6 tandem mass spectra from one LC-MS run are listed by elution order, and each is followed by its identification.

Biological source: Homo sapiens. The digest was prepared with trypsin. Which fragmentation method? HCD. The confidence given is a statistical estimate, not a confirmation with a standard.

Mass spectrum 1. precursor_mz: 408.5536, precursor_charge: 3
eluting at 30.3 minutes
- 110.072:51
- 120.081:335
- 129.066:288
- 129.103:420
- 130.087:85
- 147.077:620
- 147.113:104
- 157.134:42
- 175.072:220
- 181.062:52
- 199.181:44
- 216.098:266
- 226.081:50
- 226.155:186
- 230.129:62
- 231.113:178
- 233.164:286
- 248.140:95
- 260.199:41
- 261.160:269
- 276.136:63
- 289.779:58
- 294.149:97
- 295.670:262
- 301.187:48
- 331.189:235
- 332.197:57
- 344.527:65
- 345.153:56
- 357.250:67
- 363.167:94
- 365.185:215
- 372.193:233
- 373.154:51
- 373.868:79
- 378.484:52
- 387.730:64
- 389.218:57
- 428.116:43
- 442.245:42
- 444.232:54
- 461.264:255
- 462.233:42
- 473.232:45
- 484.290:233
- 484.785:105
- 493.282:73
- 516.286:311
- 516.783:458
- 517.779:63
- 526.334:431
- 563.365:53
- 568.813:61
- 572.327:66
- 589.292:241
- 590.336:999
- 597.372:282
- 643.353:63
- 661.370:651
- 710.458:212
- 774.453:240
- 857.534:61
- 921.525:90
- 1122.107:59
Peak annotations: 147.113 y1, 294.149 y2, 365.185 y3, 493.282 y4, 590.336 y5, 295.670 y5++, 661.370 y6, 331.189 y6++, 774.453 y7, 387.730 y7++, 921.525 y8, 461.264 y8++, 568.813 y10++, 175.072 b2, 129.103 y1-H2O, 130.087 y1-NH3, 276.136 y2-H2O, 301.187 y3-CH4SO, 526.334 y5-CH4SO, 597.372 y6-CH4SO, 710.458 y7-CH4SO, 516.783 y9-NH3++, 147.077 a2, 216.098 internal-SQ, 226.155 internal-PK, 233.164 internal-FL-CO, 261.160 internal-FL, 332.197 internal-FLA, 345.153 internal-SQF-H2O, 363.167 internal-SQF, 389.218 internal-QFL, 120.081 imm. F
Putative peptide: SSQFLAPKAM[+15.9949]K
Estimated probability: 99%

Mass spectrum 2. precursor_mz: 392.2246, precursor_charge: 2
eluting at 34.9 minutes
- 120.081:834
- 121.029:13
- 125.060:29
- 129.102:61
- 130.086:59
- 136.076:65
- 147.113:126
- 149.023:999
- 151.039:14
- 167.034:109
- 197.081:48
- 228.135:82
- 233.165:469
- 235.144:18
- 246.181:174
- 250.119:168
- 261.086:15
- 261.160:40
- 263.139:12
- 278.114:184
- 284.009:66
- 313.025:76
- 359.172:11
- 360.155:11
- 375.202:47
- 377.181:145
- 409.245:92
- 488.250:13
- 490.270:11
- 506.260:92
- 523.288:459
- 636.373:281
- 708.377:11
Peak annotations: 147.113 y1, 246.181 y2, 409.245 y3, 523.288 y4, 636.373 y5, 261.160 b2, 375.202 b3, 129.102 y1-H2O, 130.086 y1-NH3, 506.260 y4-NH3, 233.165 a2, 228.135 internal-IN, 235.144 internal-YV-CO, 250.119 internal-NY-CO, 263.139 internal-YV, 278.114 internal-NY, 377.181 internal-NYV, 490.270 internal-INYV, 120.081 imm. F, 136.076 imm. Y
Putative peptide: FINYVK
Estimated probability: 99%

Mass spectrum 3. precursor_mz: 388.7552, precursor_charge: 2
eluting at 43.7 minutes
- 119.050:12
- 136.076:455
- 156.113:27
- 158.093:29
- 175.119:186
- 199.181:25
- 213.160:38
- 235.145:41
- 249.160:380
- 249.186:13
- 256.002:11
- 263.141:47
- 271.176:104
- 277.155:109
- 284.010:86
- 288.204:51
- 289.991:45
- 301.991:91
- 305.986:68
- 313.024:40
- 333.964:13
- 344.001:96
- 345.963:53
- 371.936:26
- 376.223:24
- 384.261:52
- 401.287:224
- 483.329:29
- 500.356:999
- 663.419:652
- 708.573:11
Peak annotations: 175.119 y1, 288.204 y2, 401.287 y3, 500.356 y4, 663.419 y5, 277.155 b2, 376.223 b3, 158.093 y1-NH3, 271.176 y2-NH3, 384.261 y3-NH3, 483.329 y4-NH3, 249.160 a2, 213.160 internal-VL, 235.145 internal-YV-CO, 263.141 internal-YV, 136.076 imm. Y
Putative peptide: IYVLLR
Estimated probability: 90%

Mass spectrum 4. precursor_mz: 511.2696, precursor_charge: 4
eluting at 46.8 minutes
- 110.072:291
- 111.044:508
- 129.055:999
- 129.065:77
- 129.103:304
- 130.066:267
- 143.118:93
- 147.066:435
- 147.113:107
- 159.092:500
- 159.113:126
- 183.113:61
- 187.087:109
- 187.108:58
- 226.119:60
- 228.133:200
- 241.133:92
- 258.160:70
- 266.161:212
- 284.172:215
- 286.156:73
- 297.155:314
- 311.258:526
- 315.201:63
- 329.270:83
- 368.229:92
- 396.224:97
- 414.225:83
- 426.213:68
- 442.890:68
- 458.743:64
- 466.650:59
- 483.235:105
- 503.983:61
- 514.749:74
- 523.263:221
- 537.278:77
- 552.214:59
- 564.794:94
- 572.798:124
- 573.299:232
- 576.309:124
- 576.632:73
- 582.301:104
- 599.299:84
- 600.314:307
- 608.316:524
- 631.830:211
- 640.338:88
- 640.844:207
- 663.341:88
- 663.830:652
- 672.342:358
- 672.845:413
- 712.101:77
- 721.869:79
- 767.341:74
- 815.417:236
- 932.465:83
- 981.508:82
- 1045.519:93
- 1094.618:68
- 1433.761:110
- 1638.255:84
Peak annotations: 147.113 y1, 284.172 y2, 458.743 y7++, 1045.519 y8, 523.263 y8++, 572.798 y9++, 608.316 y10++, 672.342 y11++, 721.869 y12++, 576.632 y14+++, 129.065 b2, 228.133 b3, 600.314 b6, 129.103 y1-H2O, 266.161 y2-H2O, 981.508 y8-CH4SO, 514.749 y8-NH3++, 576.309 y10-CH4SO++, 599.299 y10-H2O++, 640.338 y11-CH4SO++, 663.341 y11-H2O++, 663.830 y11-NH3++, 297.155 b4-H2O, 396.224 b5-H2O, 582.301 b6-H2O, 110.072 imm. H, 159.092 imm. W, 672.845 y11++ isotope
Putative peptide: AGVSVWVQAVEM[+15.9949]DRTLHK
Estimated probability: 99%

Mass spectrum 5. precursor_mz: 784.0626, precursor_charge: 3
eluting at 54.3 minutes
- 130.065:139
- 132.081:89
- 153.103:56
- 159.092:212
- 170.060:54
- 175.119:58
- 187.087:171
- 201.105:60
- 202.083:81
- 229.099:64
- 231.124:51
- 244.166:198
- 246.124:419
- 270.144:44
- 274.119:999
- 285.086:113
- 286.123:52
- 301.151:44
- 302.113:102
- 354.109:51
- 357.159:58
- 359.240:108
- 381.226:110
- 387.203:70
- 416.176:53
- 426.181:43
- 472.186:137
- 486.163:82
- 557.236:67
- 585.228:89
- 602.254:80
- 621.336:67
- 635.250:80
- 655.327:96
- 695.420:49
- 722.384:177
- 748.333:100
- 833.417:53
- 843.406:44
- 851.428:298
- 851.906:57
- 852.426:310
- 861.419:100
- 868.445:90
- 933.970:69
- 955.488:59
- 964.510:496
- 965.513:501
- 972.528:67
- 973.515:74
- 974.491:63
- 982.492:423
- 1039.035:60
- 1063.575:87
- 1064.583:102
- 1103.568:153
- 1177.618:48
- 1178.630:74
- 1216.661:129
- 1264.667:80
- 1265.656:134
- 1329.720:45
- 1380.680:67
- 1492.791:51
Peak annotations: 244.166 y2, 381.226 y3, 695.420 y6, 972.528 y8, 1103.568 y9, 1216.661 y10, 1492.791 y12, 868.445 y15++, 933.970 y16++, 982.492 y17++, 655.327 y17+++, 1039.035 y18++, 274.119 b2, 387.203 b3, 246.124 a2, 286.123 internal-PMG, 357.159 internal-PMGA, 472.186 internal-PMGAD, 635.250 internal-PMGADY, 159.092 imm. W
Putative peptide: SWLPMGADYIIMNYSVKHPK
Estimated probability: 99%
Probable co-eluting peptide: WDSNVIETFDIAR, charge 2, m/z 783.39; its peaks: 175.119 y1, 302.113 b2, 359.240 y3, 602.254 b5, 621.336 y5, 722.384 y6, 851.428 y7, 964.510 y8, 1063.575 y9, 1177.618 y10

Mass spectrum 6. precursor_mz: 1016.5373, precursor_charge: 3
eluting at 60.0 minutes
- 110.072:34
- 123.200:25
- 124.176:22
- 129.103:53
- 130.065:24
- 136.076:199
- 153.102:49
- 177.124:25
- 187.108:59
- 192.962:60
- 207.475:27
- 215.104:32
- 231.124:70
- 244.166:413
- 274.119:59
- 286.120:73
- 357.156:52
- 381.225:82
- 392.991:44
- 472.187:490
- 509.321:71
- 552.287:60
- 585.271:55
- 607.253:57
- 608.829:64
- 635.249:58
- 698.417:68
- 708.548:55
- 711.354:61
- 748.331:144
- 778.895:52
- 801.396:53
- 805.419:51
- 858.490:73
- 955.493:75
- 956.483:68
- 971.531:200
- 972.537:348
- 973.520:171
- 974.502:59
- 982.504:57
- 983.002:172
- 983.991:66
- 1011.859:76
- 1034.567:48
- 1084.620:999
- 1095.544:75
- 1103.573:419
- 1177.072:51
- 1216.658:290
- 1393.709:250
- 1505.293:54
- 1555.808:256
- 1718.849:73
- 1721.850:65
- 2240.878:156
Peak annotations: 244.166 y2, 381.225 y3, 509.321 y4, 858.490 y7, 972.537 y8, 1103.573 y9, 552.287 y9++, 1216.658 y10, 608.829 y10++, 982.504 y17++, 215.104 b2, 698.417 b6, 971.531 b8, 1084.620 b9, 1555.808 b14, 1718.849 b15, 1095.544 b19++, 1177.072 b20++, 129.103 y1-H2O, 955.493 y8-NH3, 1393.709 b24-H2O++, 187.108 a2, 274.119 internal-SW, 286.120 internal-PMG, 472.187 internal-PMGAD, 635.249 internal-PMGADY, 110.072 imm. H, 136.076 imm. Y
Putative peptide: DVITLRSWLPMGADYIIMNYSVKHPK
Estimated probability: 99%